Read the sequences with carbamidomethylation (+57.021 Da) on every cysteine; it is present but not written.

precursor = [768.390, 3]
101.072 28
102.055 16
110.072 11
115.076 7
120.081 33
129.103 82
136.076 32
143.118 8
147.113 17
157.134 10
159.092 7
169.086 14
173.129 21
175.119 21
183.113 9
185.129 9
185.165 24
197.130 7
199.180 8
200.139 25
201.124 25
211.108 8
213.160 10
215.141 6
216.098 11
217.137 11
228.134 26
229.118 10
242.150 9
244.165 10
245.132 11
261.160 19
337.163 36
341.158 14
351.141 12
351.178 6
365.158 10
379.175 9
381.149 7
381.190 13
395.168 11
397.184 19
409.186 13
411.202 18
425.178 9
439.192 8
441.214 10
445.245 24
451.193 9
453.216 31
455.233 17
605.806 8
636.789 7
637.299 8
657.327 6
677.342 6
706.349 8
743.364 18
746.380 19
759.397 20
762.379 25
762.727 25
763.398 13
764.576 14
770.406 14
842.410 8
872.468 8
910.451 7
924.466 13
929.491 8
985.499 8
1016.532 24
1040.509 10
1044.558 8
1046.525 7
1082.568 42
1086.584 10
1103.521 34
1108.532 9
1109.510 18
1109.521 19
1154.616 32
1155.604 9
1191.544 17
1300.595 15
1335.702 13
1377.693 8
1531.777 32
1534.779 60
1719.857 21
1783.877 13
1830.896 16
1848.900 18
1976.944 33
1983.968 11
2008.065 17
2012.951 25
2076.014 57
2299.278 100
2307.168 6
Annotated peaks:
- y1 +R, 175.119
- y8, 929.491
- y9 +S, 1016.532
- y12 +FDV, 1377.693
- y15 +DNL, 1719.857
- y16^2+ +Q, 924.466
- y17 +E, 1976.944
- y18 +V, 2076.014
- b2 +QV, 228.134
- y16-NH3, 1830.896
- b2-NH3, 211.108
- a1, 101.072
- a2, 200.139
- p-H2O^3+, 762.379
- p-NH3^3+, 762.727
- imm E, 102.055
- imm F, 120.081
First choice: QVVEQDNLFDVSTEEGPIKR
Confidence: medium

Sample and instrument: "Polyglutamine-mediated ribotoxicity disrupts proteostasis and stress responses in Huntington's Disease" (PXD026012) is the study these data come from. Species listed for the study: Homo sapiens and Mus musculus. Recorded for this sample: method: HCD, Orbitrap MS/MS peak list (MaxQuant). Peptides were produced with trypsin as the protease. Where isotope peaks gave a fragment's charge, it was converted to its singly charged m/z.